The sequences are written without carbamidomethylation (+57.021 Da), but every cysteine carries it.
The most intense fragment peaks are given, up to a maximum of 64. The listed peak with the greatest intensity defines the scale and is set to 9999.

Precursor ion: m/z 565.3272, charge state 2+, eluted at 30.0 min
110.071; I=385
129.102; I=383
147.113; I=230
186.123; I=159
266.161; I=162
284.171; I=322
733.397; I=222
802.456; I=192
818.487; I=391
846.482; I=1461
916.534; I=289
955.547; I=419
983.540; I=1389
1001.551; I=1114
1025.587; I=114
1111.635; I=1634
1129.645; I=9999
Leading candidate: NVYRVTIHK, 99%
Chemical formula: C51H84N16O13
Error: -0.5 ppm
Bonds covered: 4 of 8
Species: Homo sapiens
Observed mass: 1128.640 Da
Fragment ions:
110.071; I=385 [Imm-H]
129.102; I=383 [y1-H2O]
147.113; I=230 [y1]
186.123; I=159 [a2]
266.161; I=162 [y2-H2O]
284.171; I=322 [y2]
733.397; I=222 [b6]
802.456; I=192 [?]
818.487; I=391 [a7]
846.482; I=1461 [b7]
916.534; I=289 [y7]
955.547; I=419 [a8]
983.540; I=1389 [b8]
1001.551; I=1114 [?]
1025.587; I=114 [?]
1111.635; I=1634 [?]
1129.645; I=9999 [precursor]

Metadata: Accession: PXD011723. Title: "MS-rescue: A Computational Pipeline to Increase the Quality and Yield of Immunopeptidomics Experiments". In terms of species, the sample is from Homo sapiens. The samples were not digested with a protease. Instrument | Orbitrap Fusion Lumos.